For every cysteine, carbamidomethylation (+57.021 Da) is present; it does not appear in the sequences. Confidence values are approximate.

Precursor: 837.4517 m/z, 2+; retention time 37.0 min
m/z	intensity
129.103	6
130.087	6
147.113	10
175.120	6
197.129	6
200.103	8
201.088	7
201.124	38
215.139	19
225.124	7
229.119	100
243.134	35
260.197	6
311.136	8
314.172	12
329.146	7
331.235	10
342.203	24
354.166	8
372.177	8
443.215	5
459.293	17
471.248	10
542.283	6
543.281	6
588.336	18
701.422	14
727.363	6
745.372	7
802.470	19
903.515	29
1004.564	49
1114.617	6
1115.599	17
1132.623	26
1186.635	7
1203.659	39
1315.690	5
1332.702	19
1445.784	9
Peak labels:
147.113: y1
260.197: y2
331.235: y3
459.293: y4
588.336: y5
701.422: y6
802.470: y7
903.515: y8
1004.564: y9
1132.623: y10
1203.659: y11
1332.702: y12
1445.784: y13
229.119: b2
342.203: b3
471.248: b4
542.283: b5
129.103: y1-H2O
130.087: y1-NH3
1114.617: y10-H2O
1115.599: y10-NH3
1186.635: y11-NH3
201.124: a2
197.129: int(TL-H2O)
200.103: int(AQ)
201.088: int(Q(+0.98)A)
215.139: int(TL)
225.124: int(EL-H2O)
243.134: int(EL)
314.172: int(LQ(+0.98)A)
329.146: int(Q(+0.98)AQ)
354.166: int(ELQ(+0.98)-H2O)
372.177: int(ELQ(+0.98))
443.215: int(ELQ(+0.98)A)
First choice: VELQ(+0.98)AQTTTLEQAIK
Assignment confidence: very strong, 99%
Modified residues: deamidation on Q4 | Backbone bonds with an ion: 13 of 14 | Protein match: Filensin (BFSP1, Q12934) | Species: Homo sapiens | Precursor neutral mass: 1672.889 Da

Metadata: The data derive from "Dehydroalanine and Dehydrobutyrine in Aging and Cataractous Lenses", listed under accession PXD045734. The sample was obtained from Homo sapiens. Experimental condition: material: lens fiber cells; extract: urea-insoluble fraction. Protease for the digest: trypsin. Measured on Q Exactive (HCD).